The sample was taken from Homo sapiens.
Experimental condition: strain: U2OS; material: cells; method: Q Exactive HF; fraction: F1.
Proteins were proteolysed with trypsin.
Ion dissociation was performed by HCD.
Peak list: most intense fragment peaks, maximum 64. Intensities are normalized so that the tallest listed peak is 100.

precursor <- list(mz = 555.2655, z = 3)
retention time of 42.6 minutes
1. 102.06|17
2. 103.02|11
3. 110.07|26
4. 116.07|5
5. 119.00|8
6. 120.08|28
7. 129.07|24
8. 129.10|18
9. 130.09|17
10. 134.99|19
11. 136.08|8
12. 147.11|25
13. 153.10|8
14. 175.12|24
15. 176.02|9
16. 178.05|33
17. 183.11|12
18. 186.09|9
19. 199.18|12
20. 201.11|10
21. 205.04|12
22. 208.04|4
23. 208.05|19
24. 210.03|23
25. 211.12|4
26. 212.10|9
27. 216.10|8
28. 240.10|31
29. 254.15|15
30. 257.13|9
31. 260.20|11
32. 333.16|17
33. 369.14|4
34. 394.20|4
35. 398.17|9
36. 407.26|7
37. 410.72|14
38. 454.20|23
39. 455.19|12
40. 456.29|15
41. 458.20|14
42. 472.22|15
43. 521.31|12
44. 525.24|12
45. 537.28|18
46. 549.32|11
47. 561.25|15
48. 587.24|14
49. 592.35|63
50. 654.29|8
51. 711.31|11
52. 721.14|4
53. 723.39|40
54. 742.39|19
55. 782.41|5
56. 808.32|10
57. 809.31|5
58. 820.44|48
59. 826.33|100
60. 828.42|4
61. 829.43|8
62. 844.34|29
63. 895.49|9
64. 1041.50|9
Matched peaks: 102.06: a1 | 120.08: immonium F | 129.10: y1-18 | 130.09: y1-17 | 147.11: y1 | 186.09: internal AN | 240.10: b2-18 | 260.20: y2 | 333.16: internal ANF | 369.14: b3-18 | 407.26: y3 | 410.72: y7(2+) | 458.20: internal REGD | 472.22: internal EREG | 521.31: y4 | 525.24: b4-18 | 561.25: internal PMANF | 592.35: y5 | 654.29: b5-18 | 711.31: b6-18 | 723.39: y6 | 820.44: y7 | 826.33: b7-18 | 844.34: b7
Peptide call: EQEREGDPMANFIK [99%]
Modified residues: none
Calculated mass: 1662.7672 Da
Precursor error: +4.5 ppm
Cleavages seen: 7 of 13
Protein: BUD13 homolog (BUD13, Q9BRD0)
Protein's organism: Homo sapiens
Measured neutral mass: 1662.775 Da